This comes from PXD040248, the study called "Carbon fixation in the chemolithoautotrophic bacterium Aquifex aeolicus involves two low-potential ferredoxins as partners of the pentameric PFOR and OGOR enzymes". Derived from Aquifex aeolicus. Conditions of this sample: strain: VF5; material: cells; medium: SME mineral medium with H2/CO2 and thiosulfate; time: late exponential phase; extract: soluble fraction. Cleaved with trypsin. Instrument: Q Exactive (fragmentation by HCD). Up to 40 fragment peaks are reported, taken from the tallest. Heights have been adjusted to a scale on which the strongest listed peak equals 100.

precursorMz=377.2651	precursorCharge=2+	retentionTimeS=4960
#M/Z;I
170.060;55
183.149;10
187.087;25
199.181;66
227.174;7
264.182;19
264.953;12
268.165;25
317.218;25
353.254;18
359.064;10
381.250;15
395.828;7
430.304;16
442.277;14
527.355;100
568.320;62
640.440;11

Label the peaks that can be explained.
{"y3": 317.22, "y4": 430.30, "y5": 527.36, "y5^2": 264.18, "y6": 640.44, "b2": 227.17, "a2": 199.18, "int PLG": 268.17, "int LPLG": 381.25}

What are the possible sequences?
  ILPLGLK (confidence 99%)

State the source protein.
Dihydropteroate synthase (folP, O67448), residues 119 to 125.

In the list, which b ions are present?
b2.

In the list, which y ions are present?
y3, y4, y5 and y6.